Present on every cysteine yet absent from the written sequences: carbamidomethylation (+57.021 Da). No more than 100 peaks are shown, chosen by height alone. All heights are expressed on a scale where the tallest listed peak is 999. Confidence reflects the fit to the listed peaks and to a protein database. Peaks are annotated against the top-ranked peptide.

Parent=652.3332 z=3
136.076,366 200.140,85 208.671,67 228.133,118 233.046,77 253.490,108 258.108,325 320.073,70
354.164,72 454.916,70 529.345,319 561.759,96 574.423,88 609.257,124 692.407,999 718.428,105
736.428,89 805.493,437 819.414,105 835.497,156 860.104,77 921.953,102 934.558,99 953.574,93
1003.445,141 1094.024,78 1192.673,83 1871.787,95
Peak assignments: 136.076 immonium Y; 529.345 y4; 692.407 y5; 805.493 y6; 1003.445 b8
Suggested sequence: LSNDHICYFLYQILR
ID confidence: 90%
Molecular formula: C90H135N23O24S | Monoisotopic mass: 1953.9771 Da | Order not shown by the fragments: L1-Y8, Q12-R15

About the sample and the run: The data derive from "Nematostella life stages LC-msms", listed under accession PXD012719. Source species: Nematostella vectensis. The proteins underwent trypsin digestion. Analysis was carried out on Q Exactive. Note that fragments of known charge are reported as if singly charged.